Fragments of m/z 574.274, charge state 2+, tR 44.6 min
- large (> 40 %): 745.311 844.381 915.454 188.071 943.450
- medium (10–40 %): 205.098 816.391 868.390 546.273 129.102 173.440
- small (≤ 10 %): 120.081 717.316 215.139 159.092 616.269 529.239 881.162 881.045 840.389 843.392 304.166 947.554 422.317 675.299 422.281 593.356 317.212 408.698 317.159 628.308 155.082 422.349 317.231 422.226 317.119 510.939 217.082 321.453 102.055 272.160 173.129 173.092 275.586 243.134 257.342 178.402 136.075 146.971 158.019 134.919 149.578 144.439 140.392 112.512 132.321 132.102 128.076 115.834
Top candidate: SEGRGEEVVW
Confidence in the match: 99%
Modified residues: none
Molecular formula: C49H74N14O18
Monoisotopic mass: 1146.5306 Da
Bonds covered: 5 of 9
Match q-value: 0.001
Species: Homo sapiens
Ions assigned: 102.055 [imm E], 159.092 [imm W], 205.098 [y1], 217.082 [b2], 304.166 [y2], 616.269 [b6], 717.316 [a7], 745.311 [b7], 816.391 [a8], 844.381 [b8], 915.454 [a9], 943.450 [b9]

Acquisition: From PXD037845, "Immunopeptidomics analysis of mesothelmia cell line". The sample analysed here came from Homo sapiens. Protease treatment was omitted before the peptides were measured. Spectra from Orbitrap Fusion.